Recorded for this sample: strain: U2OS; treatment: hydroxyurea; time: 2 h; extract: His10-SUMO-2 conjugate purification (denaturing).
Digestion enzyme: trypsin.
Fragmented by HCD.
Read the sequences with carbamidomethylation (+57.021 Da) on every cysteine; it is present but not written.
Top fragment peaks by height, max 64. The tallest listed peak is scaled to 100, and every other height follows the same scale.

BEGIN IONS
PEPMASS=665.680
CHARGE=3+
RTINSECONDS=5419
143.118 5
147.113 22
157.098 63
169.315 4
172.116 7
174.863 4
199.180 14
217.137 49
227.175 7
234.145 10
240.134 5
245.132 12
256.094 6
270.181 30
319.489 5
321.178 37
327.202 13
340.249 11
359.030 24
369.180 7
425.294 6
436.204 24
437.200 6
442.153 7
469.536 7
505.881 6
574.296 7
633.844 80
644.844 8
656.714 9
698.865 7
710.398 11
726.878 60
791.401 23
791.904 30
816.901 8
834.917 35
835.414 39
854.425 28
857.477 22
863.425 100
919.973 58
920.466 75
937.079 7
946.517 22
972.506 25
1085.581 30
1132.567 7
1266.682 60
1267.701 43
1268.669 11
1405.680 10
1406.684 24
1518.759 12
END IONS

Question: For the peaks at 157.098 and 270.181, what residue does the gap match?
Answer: The residue mass of leucine or isoleucine (L/I) is 113.084, which matches the gap of 113.083.

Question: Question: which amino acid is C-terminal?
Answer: Lysine [K].

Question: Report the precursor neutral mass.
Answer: The neutral mass is 1994.018 Da, from (m/z − 1.00728) × 3.

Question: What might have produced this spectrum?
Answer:
  (carb)-ILGSEGEPAFRFLVDSSK 0.99

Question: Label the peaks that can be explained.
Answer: 147.113: y1 | 157.098: b1 | 234.145: y2 | 270.181: b2 | 321.178: y3 | 327.202: b3 | 436.204: y4 | 633.844: y11^2 | 726.878: y13^2 | 791.401: y14^2 | 791.904: y14^2 iso1 | 834.917: y15^2 | 835.414: y15^2 iso1 | 854.425: y16-H2O^2 | 863.425: y16^2 | 919.973: y17^2 | 1266.682: y11